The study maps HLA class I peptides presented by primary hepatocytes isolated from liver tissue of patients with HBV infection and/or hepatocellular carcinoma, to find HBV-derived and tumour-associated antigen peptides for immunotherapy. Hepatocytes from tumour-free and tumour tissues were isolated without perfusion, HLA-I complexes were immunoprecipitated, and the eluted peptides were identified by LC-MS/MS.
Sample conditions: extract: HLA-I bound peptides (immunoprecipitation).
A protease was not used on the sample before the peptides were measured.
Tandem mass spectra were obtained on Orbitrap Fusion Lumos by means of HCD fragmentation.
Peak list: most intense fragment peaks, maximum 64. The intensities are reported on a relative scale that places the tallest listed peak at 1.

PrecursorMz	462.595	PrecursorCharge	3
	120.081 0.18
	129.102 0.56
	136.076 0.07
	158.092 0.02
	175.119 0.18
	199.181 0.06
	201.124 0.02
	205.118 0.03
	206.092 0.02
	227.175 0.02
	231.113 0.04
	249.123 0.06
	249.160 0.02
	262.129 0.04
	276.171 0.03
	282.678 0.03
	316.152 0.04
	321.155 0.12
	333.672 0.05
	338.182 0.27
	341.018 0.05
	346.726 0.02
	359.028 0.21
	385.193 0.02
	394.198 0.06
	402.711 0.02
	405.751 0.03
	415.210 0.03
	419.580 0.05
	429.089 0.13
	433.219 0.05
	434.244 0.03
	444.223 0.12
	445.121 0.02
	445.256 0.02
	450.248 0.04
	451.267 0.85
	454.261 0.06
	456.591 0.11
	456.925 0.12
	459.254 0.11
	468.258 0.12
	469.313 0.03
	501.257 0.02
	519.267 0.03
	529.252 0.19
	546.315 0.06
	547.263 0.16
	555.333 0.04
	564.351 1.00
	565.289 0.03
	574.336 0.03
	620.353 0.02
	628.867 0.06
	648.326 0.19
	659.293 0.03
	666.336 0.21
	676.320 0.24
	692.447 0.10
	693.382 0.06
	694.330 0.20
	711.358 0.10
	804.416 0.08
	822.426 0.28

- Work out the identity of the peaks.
  175.119 -> y1 +R; 338.182 -> y2 +Y; 451.267 -> y3 +I; 564.351 -> y4 +I; 282.678 -> y4++; 692.447 -> y5 +K; 346.726 -> y5++; 555.333 -> y8++ +RNF; 628.867 -> y9++ +F; 419.580 -> y9+++; 433.219 -> b3 +EFR; 547.263 -> b4 +N; 694.330 -> b5 +F; 822.426 -> b6 +K; 468.258 -> b7++ +I; 158.092 -> y1-NH3; 321.155 -> y2-NH3; 434.244 -> y3-NH3; 620.353 -> y9-NH3++; 415.210 -> b3-H2O; 529.252 -> b4-H2O; 676.320 -> b5-H2O; 804.416 -> b6-H2O; 402.711 -> b6-H2O++; 459.254 -> b7-H2O++; 249.123 -> a2; 519.267 -> a4; 666.336 -> a5; 456.591 -> prec-H2O+++; 199.181 -> internal II-CO; 227.175 -> internal II; 276.171 -> internal FK; 546.315 -> internal RNFK; 565.289 -> internal FRNF; 120.081 -> immonium F; 136.076 -> immonium Y; 456.925 -> prec-H2O+++ isotope

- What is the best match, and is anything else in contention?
  EFRNFKIIYR
Match probability: 99%